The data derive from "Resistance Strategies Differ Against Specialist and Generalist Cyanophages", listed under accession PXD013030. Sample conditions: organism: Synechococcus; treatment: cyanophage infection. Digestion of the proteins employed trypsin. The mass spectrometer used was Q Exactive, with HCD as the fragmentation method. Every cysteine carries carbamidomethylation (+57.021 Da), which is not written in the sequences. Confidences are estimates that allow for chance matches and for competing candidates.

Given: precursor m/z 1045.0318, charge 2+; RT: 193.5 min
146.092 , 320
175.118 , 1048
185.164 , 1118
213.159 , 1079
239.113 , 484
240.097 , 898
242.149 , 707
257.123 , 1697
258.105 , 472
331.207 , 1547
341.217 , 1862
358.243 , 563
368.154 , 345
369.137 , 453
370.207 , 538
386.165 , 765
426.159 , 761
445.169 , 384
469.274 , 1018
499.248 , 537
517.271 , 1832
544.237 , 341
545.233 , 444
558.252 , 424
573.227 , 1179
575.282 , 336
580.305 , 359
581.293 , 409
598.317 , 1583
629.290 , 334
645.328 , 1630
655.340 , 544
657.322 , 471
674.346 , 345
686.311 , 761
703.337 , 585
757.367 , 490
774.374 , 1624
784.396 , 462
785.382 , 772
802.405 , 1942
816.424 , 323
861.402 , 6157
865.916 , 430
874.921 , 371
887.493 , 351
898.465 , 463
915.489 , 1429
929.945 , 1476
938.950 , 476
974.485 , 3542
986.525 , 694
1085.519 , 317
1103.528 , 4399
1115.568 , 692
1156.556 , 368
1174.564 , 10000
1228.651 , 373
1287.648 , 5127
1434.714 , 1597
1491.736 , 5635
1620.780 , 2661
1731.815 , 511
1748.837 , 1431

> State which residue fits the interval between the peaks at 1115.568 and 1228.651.
The step is 113.083; leucine or isoleucine (L/I) has residue mass 113.084 and matches it.

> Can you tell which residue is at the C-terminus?
Arginine, R.

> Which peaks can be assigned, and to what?
175.12: y1
185.16: a2
213.16: b2
240.10: int. QE-H2O
242.15: int. LQ
257.12: int. QQ
258.11: int. QE
331.21: y3
341.22: b3
368.15: int. QQE-H2O
370.21: int. LQQ
386.17: int. QQE
469.27: b4
499.25: int. LQQE
517.27: y5
580.31: b5-H2O
581.29: b5-NH3
598.32: b5
645.33: y6
655.34: b6
774.37: y7
784.40: b7-H2O
785.38: b7-NH3
802.41: b7
861.40: y8
865.92: y16-H2O++
874.92: y16++
887.49: a8
898.47: b8-NH3
915.49: b8
929.95: y17-H2O++
938.95: y17++
974.49: y9
986.53: b9
1085.52: y10-H2O
1103.53: y10
1115.57: b10
1156.56: y11-H2O
1174.56: y11
1228.65: b11
1287.65: y12
1434.71: y13
1491.74: y14
1620.78: y15
1731.82: y16-NH3
1748.84: y16

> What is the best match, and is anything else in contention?
  VLQQEGFIAEISEQGEGVR - secure, 99%